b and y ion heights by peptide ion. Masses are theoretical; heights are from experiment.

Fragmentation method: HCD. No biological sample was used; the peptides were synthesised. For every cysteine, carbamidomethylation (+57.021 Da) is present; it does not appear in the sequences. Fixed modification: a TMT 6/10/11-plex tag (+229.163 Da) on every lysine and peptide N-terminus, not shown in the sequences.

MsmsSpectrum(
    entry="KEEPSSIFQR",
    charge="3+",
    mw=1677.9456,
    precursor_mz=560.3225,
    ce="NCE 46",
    mzs=[175.119,294.218,303.178,358.739,423.260,450.246,471.787,515.303,558.819,563.330,587.428,615.361,650.362,716.471,737.394,834.447,845.513,963.489,1029.598,1092.532,1116.630],
    intensities=[100,15,15,42,66,21,24,56,46,11,10,5,16,8,15,68,14,13,4,9,5],
    ann=["y_1","b_1++","y_2","b_2++","b_3++","y_3","b_4++","b_5++","b_6++","y_4","b_1","b_7++","y_5","b_2","y_6","y_7","b_3","y_8","b_5","y_9","b_6"]
)

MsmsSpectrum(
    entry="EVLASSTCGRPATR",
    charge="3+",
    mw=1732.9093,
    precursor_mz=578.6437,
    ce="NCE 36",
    mzs=[175.119,222.632,276.167,300.682,329.193,347.204,359.213,409.208,444.257,458.281,459.732,503.248,546.764,571.365,582.283,638.825,642.402,645.837,688.359,694.364,729.434,729.882,780.406,816.466,917.514,1092.521,1134.566,1163.559],
    intensities=[98,9,6,2,10,4,45,7,100,62,6,6,11,79,22,38,68,40,58,4,41,11,54,21,11,6,5,6],
    ann=["y_1","y_4++","y_2","y_5++","y_6++","y_3","b_1","y_7++","y_4","b_2","y_8++","y_9++","y_10++","b_3","y_11++","y_12++","b_4","b_10++","y_13++","b_11++","b_5","b_12++","b_13++","b_6","b_7","y_10","b_9","y_11"]
)

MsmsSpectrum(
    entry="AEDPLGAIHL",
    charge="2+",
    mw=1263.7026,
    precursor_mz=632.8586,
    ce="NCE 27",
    mzs=[269.161,301.207,382.245,430.250,453.282,510.303,545.277,567.311,642.330,720.440,755.414,812.435,883.472,996.556],
    intensities=[100,2,10,3,2,4,51,62,1,19,3,4,18,33],
    ann=["y_2","b_1","y_3","b_2","y_4","y_5","b_3","b_9++","b_4","y_7","b_5","b_6","b_7","b_8"]
)

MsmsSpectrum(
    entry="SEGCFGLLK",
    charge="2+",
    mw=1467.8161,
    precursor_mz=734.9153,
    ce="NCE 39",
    mzs=[317.202,376.276,446.245,489.360,503.266,602.444,659.465,663.297,806.534,810.365,867.387,966.564,980.471,1023.586,1093.555,1152.628],
    intensities=[41,100,40,42,13,9,26,26,13,14,34,4,31,12,14,5],
    ann=["b_1","y_1","b_2","y_2","b_3","y_3","y_4","b_4","y_5","b_5","b_6","y_6","b_7","y_7","b_8","y_8"]
)

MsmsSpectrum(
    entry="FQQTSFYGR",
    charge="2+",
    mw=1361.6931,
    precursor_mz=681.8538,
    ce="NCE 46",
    mzs=[175.119,232.140,377.239,395.204,505.297,542.272,629.304,633.356,730.352,734.403,821.435,858.410,986.469],
    intensities=[97,26,99,22,100,16,18,58,10,35,24,6,5],
    ann=["y_1","y_2","b_1","y_3","b_2","y_4","y_5","b_3","y_6","b_4","b_5","y_7","y_8"]
)

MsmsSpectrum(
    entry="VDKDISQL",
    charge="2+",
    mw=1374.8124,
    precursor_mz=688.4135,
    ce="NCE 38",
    mzs=[329.239,444.266,458.779,515.321,558.837,622.866,916.550,932.561,1029.635,1047.588,1116.667],
    intensities=[8,20,100,18,23,29,7,10,2,6,2],
    ann=["b_1","b_2","b_4++","b_5++","b_6++","b_7++","b_4","y_6","b_5","y_7","b_6"]
)

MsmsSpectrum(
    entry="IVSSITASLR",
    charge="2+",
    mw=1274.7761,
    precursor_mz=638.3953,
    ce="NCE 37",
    mzs=[175.119,288.203,343.254,375.235,442.323,446.272,529.355,547.320,616.387,660.404,729.471,747.436,830.518,834.468,901.556,933.536,988.588],
    intensities=[68,7,68,4,29,7,15,8,62,7,38,14,32,59,19,100,28],
    ann=["y_1","y_2","b_1","y_3","b_2","y_4","b_3","y_5","b_4","y_6","b_5","y_7","b_6","y_8","b_7","y_9","b_8"]
)

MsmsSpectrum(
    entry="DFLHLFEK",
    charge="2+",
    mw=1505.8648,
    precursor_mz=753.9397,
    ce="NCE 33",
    mzs=[345.197,376.276,451.768,492.266,505.318,508.311,581.845,605.350,652.387,742.409,765.471,855.493,902.530,1002.561,1015.614,1131.604,1162.682],
    intensities=[55,53,13,67,40,3,11,88,100,90,97,53,87,25,25,29,34],
    ann=["b_1","y_1","y_5++","b_2","y_2","y_6++","y_7++","b_3","y_3","b_4","y_4","b_5","y_5","b_6","y_6","b_7","y_7"]
)

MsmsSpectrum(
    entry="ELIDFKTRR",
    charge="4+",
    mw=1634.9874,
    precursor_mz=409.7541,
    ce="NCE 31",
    mzs=[175.119,312.870,331.220,351.212,359.213,388.907,395.266,426.601,432.268,468.801,472.297,487.966,526.314,582.856,585.381,602.871,639.398,653.395,700.408],
    intensities=[16,100,4,2,26,2,2,6,1,6,39,7,11,3,7,3,4,2,51],
    ann=["y_1","y_5+++","y_2","y_6+++","b_1","y_7+++","y_4++","y_8+++","y_3","y_5++","b_2","b_8+++","y_6++","y_7++","b_3","b_6++","y_8++","b_7++","b_4"]
)